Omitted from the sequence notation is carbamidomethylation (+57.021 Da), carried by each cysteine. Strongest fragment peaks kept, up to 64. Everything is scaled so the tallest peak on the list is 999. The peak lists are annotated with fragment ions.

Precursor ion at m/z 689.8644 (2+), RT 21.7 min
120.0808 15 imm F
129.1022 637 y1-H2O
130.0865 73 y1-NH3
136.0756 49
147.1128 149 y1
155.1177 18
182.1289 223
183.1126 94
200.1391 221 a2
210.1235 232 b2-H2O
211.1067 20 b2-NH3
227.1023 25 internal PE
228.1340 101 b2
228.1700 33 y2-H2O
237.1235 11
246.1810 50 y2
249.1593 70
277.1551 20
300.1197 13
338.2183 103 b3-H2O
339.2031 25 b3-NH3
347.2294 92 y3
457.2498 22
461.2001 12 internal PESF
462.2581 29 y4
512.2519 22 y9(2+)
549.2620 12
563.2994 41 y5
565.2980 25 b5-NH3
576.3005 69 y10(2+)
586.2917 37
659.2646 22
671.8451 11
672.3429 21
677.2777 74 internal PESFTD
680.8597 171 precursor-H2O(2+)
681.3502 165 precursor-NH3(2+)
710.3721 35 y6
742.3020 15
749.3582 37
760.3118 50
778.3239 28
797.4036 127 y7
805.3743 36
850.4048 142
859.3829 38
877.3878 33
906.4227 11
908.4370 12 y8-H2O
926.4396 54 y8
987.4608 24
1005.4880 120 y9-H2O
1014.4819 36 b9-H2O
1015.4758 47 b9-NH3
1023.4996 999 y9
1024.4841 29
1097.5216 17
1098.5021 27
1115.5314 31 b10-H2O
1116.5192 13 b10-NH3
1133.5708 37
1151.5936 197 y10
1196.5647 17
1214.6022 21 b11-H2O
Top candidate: QVKPESFTDTVK
Estimated probability: 99%
PTMs: none; Formula: C61H99N15O21; Calculated monoisotopic mass: 1377.7140 Da; Precursor error: +0.2 ppm; Matched intensity: 78%; Residues whose order the peaks leave open: Q1-V2

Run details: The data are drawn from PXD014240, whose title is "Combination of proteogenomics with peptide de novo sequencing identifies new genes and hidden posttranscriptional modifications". Organism(s): Sordaria macrospora. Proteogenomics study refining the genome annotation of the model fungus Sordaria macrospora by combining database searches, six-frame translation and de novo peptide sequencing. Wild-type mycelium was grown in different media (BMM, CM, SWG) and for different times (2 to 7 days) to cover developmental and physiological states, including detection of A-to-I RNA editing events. Sample details: strain: R19027 (wild type); genotype: wild type; genome: PRJNA391581; material: mycelium; time: 7 days; medium: BMM liquid medium; method: trypsin digestion, pH 8. Digested with trypsin.